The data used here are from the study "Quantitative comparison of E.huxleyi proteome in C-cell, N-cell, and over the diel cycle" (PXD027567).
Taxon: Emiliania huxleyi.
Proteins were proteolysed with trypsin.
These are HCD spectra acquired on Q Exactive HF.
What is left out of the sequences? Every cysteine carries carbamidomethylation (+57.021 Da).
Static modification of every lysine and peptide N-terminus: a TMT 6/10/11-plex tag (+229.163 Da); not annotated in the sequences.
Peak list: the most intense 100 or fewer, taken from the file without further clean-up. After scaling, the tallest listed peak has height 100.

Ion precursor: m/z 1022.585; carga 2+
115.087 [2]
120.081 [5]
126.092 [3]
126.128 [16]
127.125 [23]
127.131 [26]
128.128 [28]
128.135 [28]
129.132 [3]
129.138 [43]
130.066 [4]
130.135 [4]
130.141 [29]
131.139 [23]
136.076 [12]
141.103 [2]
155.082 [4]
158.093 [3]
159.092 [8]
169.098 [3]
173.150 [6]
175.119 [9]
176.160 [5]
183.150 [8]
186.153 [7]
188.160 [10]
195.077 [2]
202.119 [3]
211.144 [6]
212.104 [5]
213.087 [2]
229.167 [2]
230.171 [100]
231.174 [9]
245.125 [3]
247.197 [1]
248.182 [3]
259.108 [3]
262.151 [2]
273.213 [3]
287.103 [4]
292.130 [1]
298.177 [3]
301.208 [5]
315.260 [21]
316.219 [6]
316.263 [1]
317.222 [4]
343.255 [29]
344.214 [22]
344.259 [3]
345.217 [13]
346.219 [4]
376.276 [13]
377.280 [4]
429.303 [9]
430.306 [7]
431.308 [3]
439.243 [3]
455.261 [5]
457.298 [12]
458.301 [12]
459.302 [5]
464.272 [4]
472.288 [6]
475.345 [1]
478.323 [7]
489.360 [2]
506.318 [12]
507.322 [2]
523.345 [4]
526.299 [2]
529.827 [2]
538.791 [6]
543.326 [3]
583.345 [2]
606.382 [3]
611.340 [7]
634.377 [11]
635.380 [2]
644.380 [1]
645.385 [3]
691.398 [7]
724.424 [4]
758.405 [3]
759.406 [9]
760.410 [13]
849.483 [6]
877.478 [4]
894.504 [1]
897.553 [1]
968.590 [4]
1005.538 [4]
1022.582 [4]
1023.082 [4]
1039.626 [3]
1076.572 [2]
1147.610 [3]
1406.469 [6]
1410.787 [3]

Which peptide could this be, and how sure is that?
  LYQGWQAALLQAPLSR [99%]

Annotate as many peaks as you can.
{"126.128": "reporter", "127.125": "reporter", "127.131": "reporter", "128.128": "reporter", "128.135": "reporter", "129.132": "reporter", "129.138": "reporter", "130.135": "reporter", "130.141": "reporter", "131.139": "reporter", "136.076": "Y immonium", "158.093": "y1-NH3", "159.092": "W immonium", "175.119": "y1", "230.171": "cleaved tag", "231.174": "cleaved tag iso1", "245.125": "y2-NH3", "262.151": "y2", "298.177": "internal PLS", "315.260": "a1", "316.263": "a1 iso1", "343.255": "b1", "344.259": "b1 iso1", "455.261": "y4-NH3", "472.288": "y4", "478.323": "a2", "506.318": "b2", "507.322": "b2 iso1", "526.299": "y5-NH3", "543.326": "y5", "606.382": "a3", "634.377": "b3", "635.380": "b3 iso1", "691.398": "b4", "849.483": "a5", "877.478": "b5", "897.553": "y8", "968.590": "y9", "1005.538": "b6", "1022.582": "precursor²⁺", "1023.082": "precursor²⁺ iso1", "1039.626": "y10", "1076.572": "b7", "1147.610": "b8", "1410.787": "y13"}

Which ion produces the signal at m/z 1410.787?
The ion at m/z 1410.787 is y13, corresponding to the last 13 residues (GWQAALLQAPLSR), charge 1+.

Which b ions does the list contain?
b1, b2, b3, b4, b5, b6, b7 and b8.

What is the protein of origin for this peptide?
Uncharacterized protein (EMIHUDRAFT_457279, R1EJJ4), residues 72 to 87; it is shared, with other genes numbering 2.